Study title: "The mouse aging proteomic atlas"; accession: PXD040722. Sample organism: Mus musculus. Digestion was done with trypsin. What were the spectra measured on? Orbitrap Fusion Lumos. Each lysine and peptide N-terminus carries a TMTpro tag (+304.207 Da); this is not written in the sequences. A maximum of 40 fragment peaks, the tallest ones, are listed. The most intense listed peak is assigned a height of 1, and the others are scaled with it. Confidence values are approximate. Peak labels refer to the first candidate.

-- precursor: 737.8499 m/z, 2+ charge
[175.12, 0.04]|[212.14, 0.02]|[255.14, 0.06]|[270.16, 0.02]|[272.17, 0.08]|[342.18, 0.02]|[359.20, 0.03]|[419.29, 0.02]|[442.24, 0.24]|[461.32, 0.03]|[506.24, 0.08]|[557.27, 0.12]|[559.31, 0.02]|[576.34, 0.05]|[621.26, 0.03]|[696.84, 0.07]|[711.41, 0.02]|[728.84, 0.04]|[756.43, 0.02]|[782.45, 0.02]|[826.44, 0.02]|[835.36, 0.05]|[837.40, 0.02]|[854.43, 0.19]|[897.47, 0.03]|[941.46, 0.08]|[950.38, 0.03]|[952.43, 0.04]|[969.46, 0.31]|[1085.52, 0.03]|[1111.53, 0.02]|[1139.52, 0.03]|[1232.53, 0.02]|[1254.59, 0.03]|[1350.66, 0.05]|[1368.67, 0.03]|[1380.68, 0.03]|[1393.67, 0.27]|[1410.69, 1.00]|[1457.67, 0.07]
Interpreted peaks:
175.12 y1 +R
272.17 y2 +P
359.20 y3 +S
506.24 y4 +M[Oxidation]
621.26 y5 +D
461.32 b1 +R
576.34 b2 +D
854.43 b4 +YD
969.46 b5 +D
255.14 y2-NH3
342.18 y3-NH3
442.24 y4-CH4SO
557.27 y5-CH4SO
835.36 y7-CH4SO
950.38 y8-CH4SO
559.31 b2-NH3
837.40 b4-NH3
952.43 b5-NH3
1139.52 b7-CH4SO
711.41 a3
826.44 a4
941.46 a5
728.84 precursor-H2O^2
Top candidate: RDYDDM[Oxidation]SPR, 99%
Mods: oxidation on M6; Molecular formula: C54[13C]7H96N16[15N]2O22S; Intensity explained: 49%; From protein: Heterogeneous nuclear ribonucleoprotein K (Hnrnpk, P61979); Location: 278-286; Organism: Mus musculus; Precursor neutral mass: 1473.685 Da; Stretches of unproven order: Y3-D4